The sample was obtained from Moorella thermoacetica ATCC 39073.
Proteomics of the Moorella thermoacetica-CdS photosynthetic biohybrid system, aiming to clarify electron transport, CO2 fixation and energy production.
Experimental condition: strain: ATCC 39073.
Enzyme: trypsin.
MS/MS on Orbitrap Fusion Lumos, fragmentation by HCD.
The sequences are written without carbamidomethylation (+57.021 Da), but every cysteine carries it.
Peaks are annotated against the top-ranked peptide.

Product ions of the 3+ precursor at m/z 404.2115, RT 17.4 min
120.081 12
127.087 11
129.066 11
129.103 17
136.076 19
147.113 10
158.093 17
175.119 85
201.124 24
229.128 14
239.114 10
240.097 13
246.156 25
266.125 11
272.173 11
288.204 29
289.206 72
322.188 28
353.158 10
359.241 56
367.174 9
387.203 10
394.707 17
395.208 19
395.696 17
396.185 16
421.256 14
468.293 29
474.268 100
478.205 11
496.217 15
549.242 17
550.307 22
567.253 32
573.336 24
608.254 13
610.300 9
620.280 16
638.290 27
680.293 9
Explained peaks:
175.119 y_1+
246.156 y_2+
359.241 y_3+
474.268 y_4+
573.336 y_5+
129.066 b_2+
266.125 b_3+
367.174 b_4+
496.217 b_5+
567.253 b_6+
638.290 b_7+
158.093 y_1-NH3+
229.128 y_2-NH3+
478.205 b_5-H2O+
549.242 b_6-H2O+
620.280 b_7-H2O+
610.300 a_7+
239.114 HT internal
Proposed peptides:
1. AGHTEAAVDLAR - 0.99
Monoisotopic mass: 1209.6102 Da; Precursor neutral mass: 1209.613 Da; Order not shown by the fragments: A1-G2